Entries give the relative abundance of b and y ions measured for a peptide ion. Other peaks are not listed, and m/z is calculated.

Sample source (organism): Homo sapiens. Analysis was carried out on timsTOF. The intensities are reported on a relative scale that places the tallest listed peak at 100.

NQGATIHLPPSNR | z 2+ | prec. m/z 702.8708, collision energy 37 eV
473.247;53% y4, 570.299;41% y5, 683.383;61% y6, 722.358;69% b7, 835.442;71% b8, 933.526;100% y8, 1029.548;25% b10, 1034.574;56% y9

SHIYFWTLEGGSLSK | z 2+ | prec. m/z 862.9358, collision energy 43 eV
338.182;30% b3, 491.282;17% y5, 548.304;51% y6, 648.314;15% b5, 677.346;30% y7, 790.430;45% y8, 891.478;14% y9, 1077.557;100% y10

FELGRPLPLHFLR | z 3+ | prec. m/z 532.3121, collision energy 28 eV
277.118;16% b2, 288.203;36% y2, 407.235;30% b7++, 435.271;39% y3, 512.303;36% b9++, 572.330;31% y4, 580.832;32% b10++, 603.325;38% b5
603.367;35% y10++, 659.909;100% y11++, 700.378;15% b6, 724.430;53% y12++, 782.467;13% y6, 895.551;16% y7, 992.604;13% y8, 1023.599;18% b9

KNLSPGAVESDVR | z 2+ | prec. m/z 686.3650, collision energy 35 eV
243.145;66% b2, 274.187;58% y2, 356.229;56% b3, 443.261;54% b4, 597.336;48% b6, 605.289;12% y5, 668.373;48% b7, 704.357;7% y6
767.441;53% b8, 832.416;47% y8, 896.484;31% b9, 929.469;100% y9, 983.516;41% b10, 1016.501;32% y10, 1098.543;30% b11, 1129.585;12% y11
1243.628;24% y12

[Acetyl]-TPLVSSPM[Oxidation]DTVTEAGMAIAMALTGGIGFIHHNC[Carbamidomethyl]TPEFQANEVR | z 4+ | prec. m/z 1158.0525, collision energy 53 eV
274.187;61% y2, 517.273;55% y4, 588.310;56% y5, 1028.476;100% y17++, 1085.018;22% y18++, 1089.532;16% y9, 1113.529;59% y19++, 1142.040;44% y20++
1192.564;72% y21++, 1249.106;38% y22++, 1284.624;49% y23++, 1350.145;66% y24++, 1442.205;45% y26++

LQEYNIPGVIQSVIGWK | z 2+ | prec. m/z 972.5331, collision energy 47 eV
371.193;52% b3, 390.214;50% y3, 503.298;45% y4, 534.256;88% b4, 602.366;57% y5, 648.299;62% b5, 689.398;62% y6, 761.383;100% b6
817.457;86% y7, 930.541;34% y8, 1014.525;49% b9, 1029.609;39% y9, 1086.631;93% y10, 1183.683;83% y11, 1296.767;7% y12, 1410.810;42% y13

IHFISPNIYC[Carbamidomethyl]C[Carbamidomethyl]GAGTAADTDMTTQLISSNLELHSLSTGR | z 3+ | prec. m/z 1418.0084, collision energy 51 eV
251.150;100% b2, 398.219;97% b3, 511.303;32% b4, 598.335;13% b5, 620.336;92% y6, 757.395;37% y7, 881.906;75% b16++, 922.515;44% b8
1085.578;15% b9, 1112.606;32% y10, 1281.129;15% y24++

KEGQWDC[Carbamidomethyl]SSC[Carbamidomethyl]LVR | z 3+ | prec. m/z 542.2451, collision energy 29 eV
274.155;35% y4++, 274.187;31% y2, 315.156;44% b5++, 387.271;17% y3, 441.202;19% y7++, 496.201;47% b8++, 547.302;100% y4, 629.304;40% b5
634.334;38% y5, 721.366;41% y6, 744.331;75% b6, 881.397;21% y7, 904.362;19% b7, 996.424;17% y8

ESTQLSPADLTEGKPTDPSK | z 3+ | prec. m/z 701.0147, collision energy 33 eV
318.130;5% b3, 331.198;49% y3, 415.224;49% y8++, 446.188;47% b4, 446.225;31% y4, 559.272;27% b5, 586.812;46% y11++, 644.325;12% y6
646.304;54% b6, 728.370;65% y14++, 729.360;50% b14++, 771.886;88% y15++, 772.420;100% y7, 777.886;34% b15++, 828.410;10% b16++, 828.428;37% y16++
829.441;29% y8, 892.457;53% y17++, 929.421;52% b9, 942.981;52% y18++, 958.484;44% y9, 1059.532;46% y10, 1172.616;29% y11, 1287.643;21% y12

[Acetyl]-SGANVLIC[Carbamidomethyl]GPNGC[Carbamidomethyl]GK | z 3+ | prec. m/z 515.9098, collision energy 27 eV
345.155;100% y7++, 680.329;73% y13++, 689.304;82% y7, 849.334;67% y8, 857.419;74% b8, 962.418;74% y9

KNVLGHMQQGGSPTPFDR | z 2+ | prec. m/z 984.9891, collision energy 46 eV
342.214;96% b3, 534.267;59% y4, 649.378;92% b6, 732.367;49% y6, 780.419;84% b7, 819.400;100% y7, 908.477;88% b8, 933.442;61% y9
1061.501;68% y10

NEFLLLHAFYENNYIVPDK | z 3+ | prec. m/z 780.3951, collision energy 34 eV
359.193;68% y3, 391.161;85% b3, 458.261;64% y4, 504.245;22% b4, 571.345;100% y5, 734.408;11% y6, 746.367;96% b12++, 805.386;63% y13++
848.451;70% y7, 884.920;73% b14++, 1048.546;29% y17++

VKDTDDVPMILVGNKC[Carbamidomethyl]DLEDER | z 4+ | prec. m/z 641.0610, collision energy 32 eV
304.162;45% y2, 387.187;56% b7++, 444.245;44% b4, 548.231;42% y4, 559.272;46% b5, 618.270;48% y10++, 661.315;22% y5, 667.804;48% y11++
674.299;46% b6, 724.346;51% y12++, 773.368;100% b7, 776.342;31% y6, 780.888;55% y13++, 846.408;48% y14++, 870.420;12% b8, 894.935;31% y15++
936.373;30% y7, 1001.461;42% b9, 1064.468;39% y8, 1114.545;6% b10, 1235.532;34% y10

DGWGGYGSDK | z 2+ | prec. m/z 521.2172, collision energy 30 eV
349.172;19% y3, 359.135;15% b3, 406.193;28% y4, 416.156;62% b4, 569.257;18% y5, 626.278;20% y6, 683.299;100% y7, 869.379;14% y8
926.400;12% y9